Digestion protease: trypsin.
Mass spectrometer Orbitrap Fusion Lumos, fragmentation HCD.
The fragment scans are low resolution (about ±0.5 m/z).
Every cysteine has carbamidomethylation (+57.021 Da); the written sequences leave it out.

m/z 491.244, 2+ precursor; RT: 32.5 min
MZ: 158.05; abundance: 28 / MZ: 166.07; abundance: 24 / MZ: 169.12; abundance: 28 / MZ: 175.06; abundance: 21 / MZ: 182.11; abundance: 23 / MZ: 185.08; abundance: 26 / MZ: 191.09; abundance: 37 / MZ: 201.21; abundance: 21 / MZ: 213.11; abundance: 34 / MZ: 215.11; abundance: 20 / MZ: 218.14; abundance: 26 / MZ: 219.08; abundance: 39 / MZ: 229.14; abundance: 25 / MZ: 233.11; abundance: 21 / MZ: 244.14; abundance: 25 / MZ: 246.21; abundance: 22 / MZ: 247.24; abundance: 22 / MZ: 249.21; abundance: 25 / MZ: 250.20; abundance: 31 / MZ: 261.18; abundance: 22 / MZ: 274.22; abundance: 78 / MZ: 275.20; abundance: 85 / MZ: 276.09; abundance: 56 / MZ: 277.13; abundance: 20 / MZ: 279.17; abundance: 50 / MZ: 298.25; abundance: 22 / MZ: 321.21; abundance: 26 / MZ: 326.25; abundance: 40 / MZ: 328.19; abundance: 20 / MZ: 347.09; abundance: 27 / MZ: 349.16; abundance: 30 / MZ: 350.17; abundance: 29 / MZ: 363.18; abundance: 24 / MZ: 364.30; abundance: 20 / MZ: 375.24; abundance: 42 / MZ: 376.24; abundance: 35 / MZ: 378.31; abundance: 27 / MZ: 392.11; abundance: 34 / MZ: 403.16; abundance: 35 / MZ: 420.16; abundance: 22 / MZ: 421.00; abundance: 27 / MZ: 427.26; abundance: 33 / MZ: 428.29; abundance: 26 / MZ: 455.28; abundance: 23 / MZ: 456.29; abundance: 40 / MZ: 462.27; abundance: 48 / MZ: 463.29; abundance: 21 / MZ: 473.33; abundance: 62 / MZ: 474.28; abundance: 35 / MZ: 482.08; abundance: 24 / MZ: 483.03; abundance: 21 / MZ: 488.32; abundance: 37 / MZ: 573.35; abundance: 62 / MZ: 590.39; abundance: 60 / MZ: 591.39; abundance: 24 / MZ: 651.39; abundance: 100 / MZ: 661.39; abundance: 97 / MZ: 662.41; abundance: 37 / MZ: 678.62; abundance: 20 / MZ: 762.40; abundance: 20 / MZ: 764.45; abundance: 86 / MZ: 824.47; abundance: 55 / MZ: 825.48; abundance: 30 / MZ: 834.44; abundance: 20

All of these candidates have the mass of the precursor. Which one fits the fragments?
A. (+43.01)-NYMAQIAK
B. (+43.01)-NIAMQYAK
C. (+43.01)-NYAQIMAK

Candidate C, (+43.01)-NYAQIMAK.

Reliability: 85%
Ions assigned: 158.05 b1, 218.14 y2, 321.21 b2, 349.16 y3, 392.11 b3, 462.27 y4, 590.39 y5, 591.39 y5 M+1, 661.39 y6, 662.41 y6 M+1, 764.45 b6, 824.47 y7, 825.48 y7 M+1